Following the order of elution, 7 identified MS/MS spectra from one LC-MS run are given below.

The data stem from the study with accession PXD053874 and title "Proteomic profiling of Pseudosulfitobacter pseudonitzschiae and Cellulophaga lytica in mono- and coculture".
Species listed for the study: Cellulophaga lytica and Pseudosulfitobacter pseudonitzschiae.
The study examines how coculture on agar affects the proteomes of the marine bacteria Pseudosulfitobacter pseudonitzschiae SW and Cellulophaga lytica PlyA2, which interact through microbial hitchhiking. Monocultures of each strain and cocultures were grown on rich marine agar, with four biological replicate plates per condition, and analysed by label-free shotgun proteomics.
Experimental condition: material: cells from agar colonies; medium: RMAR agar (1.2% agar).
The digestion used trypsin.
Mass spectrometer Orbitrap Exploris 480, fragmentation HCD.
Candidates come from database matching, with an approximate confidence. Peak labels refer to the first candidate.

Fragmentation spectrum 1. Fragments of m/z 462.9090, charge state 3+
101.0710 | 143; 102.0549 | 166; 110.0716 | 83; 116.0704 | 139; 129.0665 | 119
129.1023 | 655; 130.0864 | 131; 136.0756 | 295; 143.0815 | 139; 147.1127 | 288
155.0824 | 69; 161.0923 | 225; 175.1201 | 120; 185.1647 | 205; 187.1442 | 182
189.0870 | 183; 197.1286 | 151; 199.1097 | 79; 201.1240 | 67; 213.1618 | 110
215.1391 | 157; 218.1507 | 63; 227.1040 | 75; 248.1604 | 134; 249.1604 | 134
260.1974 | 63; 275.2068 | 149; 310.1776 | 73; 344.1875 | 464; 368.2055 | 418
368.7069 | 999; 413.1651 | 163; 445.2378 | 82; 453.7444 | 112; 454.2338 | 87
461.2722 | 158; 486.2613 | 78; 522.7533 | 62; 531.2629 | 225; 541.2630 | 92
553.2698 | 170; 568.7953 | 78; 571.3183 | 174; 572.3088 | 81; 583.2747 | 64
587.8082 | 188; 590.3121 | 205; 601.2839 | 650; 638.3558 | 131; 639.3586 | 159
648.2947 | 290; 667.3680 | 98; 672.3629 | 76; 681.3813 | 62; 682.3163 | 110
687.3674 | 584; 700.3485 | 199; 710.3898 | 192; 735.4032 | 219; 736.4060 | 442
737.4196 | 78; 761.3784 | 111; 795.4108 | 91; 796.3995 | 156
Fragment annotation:
* 147.11 = y(1) +K
* 275.21 = y(2) +K
* 461.27 = y(4) +AD
* 590.31 = y(5) +E
* 687.37 = y(6) +P
* 344.19 = y(6)++
* 486.26 = b(4)
* 601.28 = b(5) +D
* 700.35 = b(6) +V
* 129.10 = y(1)-H2O
* 130.09 = y(1)-NH3
* 572.31 = y(5)-H2O
* 583.27 = b(5)-H2O
* 413.17 = PEAD internal
* 541.26 = PEADK internal
* 102.05 = imm E
Proposed peptide: KLEDDVPEADKK
Confidence: very high, 99%
Species: Cellulophaga lytica
Measured neutral mass: 1385.705 Da

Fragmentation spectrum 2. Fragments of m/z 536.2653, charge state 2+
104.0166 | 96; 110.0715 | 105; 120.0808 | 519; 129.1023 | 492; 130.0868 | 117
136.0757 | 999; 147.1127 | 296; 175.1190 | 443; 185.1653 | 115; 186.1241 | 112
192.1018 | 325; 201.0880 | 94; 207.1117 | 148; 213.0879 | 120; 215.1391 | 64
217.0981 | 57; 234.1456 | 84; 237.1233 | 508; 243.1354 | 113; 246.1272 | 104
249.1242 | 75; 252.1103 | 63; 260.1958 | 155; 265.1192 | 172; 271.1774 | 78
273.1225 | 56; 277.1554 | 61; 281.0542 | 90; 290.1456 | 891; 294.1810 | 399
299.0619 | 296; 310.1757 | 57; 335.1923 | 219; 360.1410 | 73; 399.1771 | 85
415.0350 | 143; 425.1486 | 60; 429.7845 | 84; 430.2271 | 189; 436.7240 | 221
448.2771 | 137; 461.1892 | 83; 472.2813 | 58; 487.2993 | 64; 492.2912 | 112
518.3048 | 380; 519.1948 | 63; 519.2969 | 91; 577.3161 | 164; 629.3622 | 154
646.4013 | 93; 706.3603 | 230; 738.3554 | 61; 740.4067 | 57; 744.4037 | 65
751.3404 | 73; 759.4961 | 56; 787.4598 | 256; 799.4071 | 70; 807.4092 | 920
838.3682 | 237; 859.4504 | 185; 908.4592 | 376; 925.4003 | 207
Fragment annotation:
* 147.11 = y(1) +K
* 234.15 = y(2) +S
* 335.19 = y(3) +T
* 448.28 = y(4) +I
* 577.32 = y(5) +E
* 706.36 = y(6) +E
* 807.41 = y(7) +T
* 908.46 = y(8) +T
* 265.12 = b(2) +YT
* 838.37 = b(7)
* 925.40 = b(8) +S
* 129.10 = y(1)-H2O
* 130.09 = y(1)-NH3
* 237.12 = a(2)
* 360.14 = TEE internal
* 461.19 = TTEE internal
* 136.08 = imm Y
Proposed peptide: YTTEEITSK
Confidence: very high, 99%
Species: Cellulophaga lytica
Measured neutral mass: 1070.516 Da

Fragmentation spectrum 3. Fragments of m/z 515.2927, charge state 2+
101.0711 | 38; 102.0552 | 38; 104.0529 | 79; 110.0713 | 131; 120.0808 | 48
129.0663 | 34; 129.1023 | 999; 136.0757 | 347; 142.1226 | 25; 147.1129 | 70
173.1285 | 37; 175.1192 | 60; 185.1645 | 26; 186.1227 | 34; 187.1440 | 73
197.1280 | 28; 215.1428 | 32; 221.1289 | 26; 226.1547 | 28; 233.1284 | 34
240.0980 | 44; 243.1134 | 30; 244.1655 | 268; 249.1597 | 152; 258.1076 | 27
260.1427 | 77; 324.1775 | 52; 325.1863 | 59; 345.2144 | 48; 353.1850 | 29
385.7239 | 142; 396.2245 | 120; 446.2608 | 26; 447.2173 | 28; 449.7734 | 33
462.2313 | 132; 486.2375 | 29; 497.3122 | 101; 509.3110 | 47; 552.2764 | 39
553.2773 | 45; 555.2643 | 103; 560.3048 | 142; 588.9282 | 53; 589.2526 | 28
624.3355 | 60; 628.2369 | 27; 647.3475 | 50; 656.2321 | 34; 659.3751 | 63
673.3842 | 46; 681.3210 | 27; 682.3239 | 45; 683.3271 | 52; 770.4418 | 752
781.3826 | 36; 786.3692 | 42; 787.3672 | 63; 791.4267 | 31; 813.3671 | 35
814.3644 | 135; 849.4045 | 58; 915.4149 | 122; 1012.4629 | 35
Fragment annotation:
* 147.11 = y(1) +K
* 446.26 = y(4) +AID
* 560.30 = y(5) +N
* 673.38 = y(6) +L
* 770.44 = y(7) +P
* 385.72 = y(7)++
* 449.77 = y(8)++ +K
* 260.14 = b(2) +MK
* 129.10 = y(1)-H2O
* 243.11 = b(2)-NH3
* 325.19 = PLN internal
* 396.22 = PLNA internal
* 509.31 = PLNAI internal
* 624.34 = PLNAID internal
* 104.05 = imm M
Proposed peptide: MKPLNAIDK
Confidence: very high, 99%
Species: Cellulophaga lytica
Measured neutral mass: 1028.571 Da
Likely interfering peptide: YIQDEYHPYSDGKSAER (4+, m/z 515.24): y(1) 175.12, y(4) 462.23, y(6) 647.35, y(8) 849.40, y(9) 1012.46

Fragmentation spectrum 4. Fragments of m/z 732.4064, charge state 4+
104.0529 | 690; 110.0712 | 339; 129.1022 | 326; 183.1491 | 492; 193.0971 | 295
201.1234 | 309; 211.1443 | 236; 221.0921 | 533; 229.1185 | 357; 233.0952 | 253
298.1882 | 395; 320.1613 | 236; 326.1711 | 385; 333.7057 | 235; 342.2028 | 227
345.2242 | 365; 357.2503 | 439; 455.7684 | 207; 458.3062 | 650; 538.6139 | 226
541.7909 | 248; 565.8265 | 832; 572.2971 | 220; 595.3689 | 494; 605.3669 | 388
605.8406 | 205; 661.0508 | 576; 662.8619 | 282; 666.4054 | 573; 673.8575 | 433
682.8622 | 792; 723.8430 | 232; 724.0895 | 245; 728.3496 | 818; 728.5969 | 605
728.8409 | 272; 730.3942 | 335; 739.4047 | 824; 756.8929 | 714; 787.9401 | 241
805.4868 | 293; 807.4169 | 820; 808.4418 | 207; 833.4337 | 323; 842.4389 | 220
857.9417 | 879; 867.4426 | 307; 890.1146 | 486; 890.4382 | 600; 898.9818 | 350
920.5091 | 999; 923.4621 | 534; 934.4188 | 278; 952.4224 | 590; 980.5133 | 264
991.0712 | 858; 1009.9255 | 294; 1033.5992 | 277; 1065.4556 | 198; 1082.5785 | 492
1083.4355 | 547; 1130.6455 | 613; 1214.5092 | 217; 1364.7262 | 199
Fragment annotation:
* 357.25 = y(3) +PIK
* 605.37 = y(5) +FT
* 805.49 = y(7) +SI
* 920.51 = y(8) +D
* 1033.60 = y(9) +I
* 1130.65 = y(10) +P
* 565.83 = y(10)++
* 221.09 = b(2) +GY
* 320.16 = b(3) +V
* 842.44 = b(17)++
* 898.98 = b(18)++ +I
* 129.10 = y(1)-H2O
* 833.43 = b(17)-H2O++
* 193.10 = a(2)
* 326.17 = PID internal
Proposed peptide: GYVPAEENKKPGAAIGTIPIDSIFTPIK
Confidence: high, 90%
Species: Cellulophaga lytica
Measured neutral mass: 2925.596 Da
Likely interfering peptide: EMSYRDGLMMTTGMNKGDMIAHILGR (4+, m/z 732.85): y(3) 345.22, y(4) 458.31, y(5) 595.37, y(6) 666.41, b(8) 952.42, y(10) 1082.58, b(10) 1214.51

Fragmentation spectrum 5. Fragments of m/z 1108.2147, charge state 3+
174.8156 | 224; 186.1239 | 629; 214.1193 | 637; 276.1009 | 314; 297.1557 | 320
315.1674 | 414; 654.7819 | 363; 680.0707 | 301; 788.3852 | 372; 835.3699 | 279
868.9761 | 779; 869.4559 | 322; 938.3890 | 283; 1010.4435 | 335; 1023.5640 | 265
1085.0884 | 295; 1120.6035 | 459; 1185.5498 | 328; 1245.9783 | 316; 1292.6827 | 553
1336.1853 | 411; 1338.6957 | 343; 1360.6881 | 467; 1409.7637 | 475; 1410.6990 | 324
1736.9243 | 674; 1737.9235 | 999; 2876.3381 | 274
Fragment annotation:
* 1023.56 = y(9)
* 1409.76 = y(13)
* 1736.92 = y(16) +PMV
* 868.98 = y(16)++
* 1085.09 = y(20)++
* 1120.60 = y(21)++ +A
* 1292.68 = y(25)++
* 1336.19 = y(26)++ +S
* 214.12 = b(2) +NV
* 315.17 = b(3) +T
* 297.16 = b(3)-H2O
* 186.12 = a(2)
* 276.10 = TC[+71.0371] internal
* 1737.92 = y(16) 13C
Proposed peptide: NVTC[+71.0371]YSGGTEATALFPMVATTLSNTGFKIEK
Confidence: high, 90%
Species: Cellulophaga lytica
Measured neutral mass: 3321.622 Da

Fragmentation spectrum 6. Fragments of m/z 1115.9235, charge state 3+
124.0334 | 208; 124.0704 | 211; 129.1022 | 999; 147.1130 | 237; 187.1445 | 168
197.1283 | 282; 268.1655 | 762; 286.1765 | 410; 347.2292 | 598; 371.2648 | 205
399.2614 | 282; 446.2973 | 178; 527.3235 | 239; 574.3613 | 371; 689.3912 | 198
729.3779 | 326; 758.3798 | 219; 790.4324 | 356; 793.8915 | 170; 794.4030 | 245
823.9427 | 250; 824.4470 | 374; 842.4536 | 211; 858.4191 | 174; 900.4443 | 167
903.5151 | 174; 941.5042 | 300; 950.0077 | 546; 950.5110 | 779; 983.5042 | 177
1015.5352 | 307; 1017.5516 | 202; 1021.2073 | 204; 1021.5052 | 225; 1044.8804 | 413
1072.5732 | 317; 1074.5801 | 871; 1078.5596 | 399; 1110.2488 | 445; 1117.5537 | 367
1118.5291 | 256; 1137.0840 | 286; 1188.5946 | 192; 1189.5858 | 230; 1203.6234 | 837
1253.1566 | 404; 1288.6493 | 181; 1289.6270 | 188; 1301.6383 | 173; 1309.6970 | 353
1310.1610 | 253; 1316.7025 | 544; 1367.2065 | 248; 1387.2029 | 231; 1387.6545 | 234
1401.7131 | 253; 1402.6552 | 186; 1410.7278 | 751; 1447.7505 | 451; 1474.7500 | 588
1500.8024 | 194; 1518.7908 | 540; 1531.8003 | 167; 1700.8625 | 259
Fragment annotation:
* 147.11 = y(1) +K
* 347.23 = y(3) +SL
* 446.30 = y(4) +V
* 574.36 = y(5) +Q
* 689.39 = y(6) +D
* 790.43 = y(7) +T
* 903.52 = y(8) +L
* 1017.55 = y(9) +N
* 1074.58 = y(10) +G
* 1203.62 = y(11) +E
* 1316.70 = y(12) +L
* 1447.75 = y(13) +M
* 1518.79 = y(14) +A
* 823.94 = y(15)++ +K
* 1188.59 = y(22)++
* 286.18 = b(3) +ITA
* 399.26 = b(4) +L
* 527.32 = b(5) +Q
* 729.38 = b(7) +SD
* 842.45 = b(8) +I
* 758.38 = b(14)++
* 793.89 = b(15)++ +A
* 950.01 = b(18)++ +LKA
* 1015.54 = b(19)++ +M
* 129.10 = y(1)-H2O
* 1401.71 = y(26)-NH3++
* 197.13 = b(2)-H2O
* 268.17 = b(3)-H2O
* 824.45 = b(8)-H2O
* 941.50 = b(18)-NH3++
* 187.14 = a(2)
* 371.26 = a(4)
* 1110.25 = precursor-NH3+++
* 950.51 = b(18)++ 13C
Proposed peptide: ITALQSDIKATEEDALKAMLEGNLTDQVSLK
Confidence: very high, 99%
Species: Cellulophaga lytica
Measured neutral mass: 3344.749 Da

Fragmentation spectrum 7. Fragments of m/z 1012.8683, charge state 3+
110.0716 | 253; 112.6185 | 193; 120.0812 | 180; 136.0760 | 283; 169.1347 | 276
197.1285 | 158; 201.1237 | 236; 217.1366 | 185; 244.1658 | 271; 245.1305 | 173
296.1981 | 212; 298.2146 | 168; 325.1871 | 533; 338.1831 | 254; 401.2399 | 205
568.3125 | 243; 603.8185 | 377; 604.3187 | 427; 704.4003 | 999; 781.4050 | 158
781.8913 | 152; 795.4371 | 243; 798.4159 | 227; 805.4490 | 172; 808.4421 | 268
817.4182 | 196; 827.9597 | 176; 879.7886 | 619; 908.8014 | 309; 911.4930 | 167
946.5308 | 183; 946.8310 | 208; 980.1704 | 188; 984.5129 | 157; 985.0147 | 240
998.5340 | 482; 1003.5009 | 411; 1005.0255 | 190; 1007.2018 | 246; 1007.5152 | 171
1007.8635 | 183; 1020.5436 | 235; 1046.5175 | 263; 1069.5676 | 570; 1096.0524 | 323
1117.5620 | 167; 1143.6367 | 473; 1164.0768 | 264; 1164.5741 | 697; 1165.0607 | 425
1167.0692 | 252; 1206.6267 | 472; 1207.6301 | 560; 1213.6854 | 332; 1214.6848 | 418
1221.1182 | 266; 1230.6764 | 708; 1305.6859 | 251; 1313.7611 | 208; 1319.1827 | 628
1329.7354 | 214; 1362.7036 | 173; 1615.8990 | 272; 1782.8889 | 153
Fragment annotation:
* 338.18 = y(2) +YR
* 798.42 = y(6)
* 911.49 = y(7) +L
* 998.53 = y(8) +S
* 1069.57 = y(9) +A
* 1206.63 = y(10) +H
* 603.82 = y(10)++
* 1305.69 = y(11) +V
* 1164.08 = y(21)++
* 201.12 = b(2) +VT
* 401.24 = b(4) +LS
* 781.41 = b(15)++
* 984.51 = b(19)++
* 296.20 = b(3)-H2O
* 1007.20 = precursor-NH3+++
* 110.07 = imm H
* 120.08 = imm F
* 136.08 = imm Y
* 604.32 = y(10)++ 13C
* 985.01 = b(19)++ 13C
* 1164.57 = y(21)++ 13C
* 1207.63 = y(10) 13C
Proposed peptide: VTLSPVLHVNADDAEAVVHASLFALEYR
Confidence: high, 90%
Species: Cellulophaga lytica
Measured neutral mass: 3035.583 Da